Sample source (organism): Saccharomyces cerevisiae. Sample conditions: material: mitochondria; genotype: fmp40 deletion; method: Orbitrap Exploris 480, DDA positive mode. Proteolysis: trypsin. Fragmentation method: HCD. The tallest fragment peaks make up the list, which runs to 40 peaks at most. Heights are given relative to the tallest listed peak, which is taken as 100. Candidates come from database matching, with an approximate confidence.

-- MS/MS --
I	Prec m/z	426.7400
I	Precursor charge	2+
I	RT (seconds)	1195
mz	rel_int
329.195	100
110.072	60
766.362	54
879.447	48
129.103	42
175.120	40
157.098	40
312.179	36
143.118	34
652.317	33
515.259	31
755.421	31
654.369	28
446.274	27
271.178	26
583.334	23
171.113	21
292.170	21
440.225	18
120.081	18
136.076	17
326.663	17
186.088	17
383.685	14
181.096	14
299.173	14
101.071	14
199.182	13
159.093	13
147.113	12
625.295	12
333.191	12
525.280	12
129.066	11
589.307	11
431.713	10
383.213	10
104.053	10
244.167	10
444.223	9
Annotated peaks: y1+ 175.120; y3+ 333.191; y4+ 446.274; y5+ 583.334; y5++ 292.170; y6+ 654.369; y7+ 755.421; b2-H2O+ 181.096; b6-H2O+ 589.307; a2+ 171.113; immonium H 110.072
Proposed sequence: PTAHLSAR - firm, 99%
Precursor error: +4.8 ppm; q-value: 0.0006; Taxon: Saccharomyces cerevisiae; Observed mass: 851.465 Da; Cleavage: one end was not made by the enzyme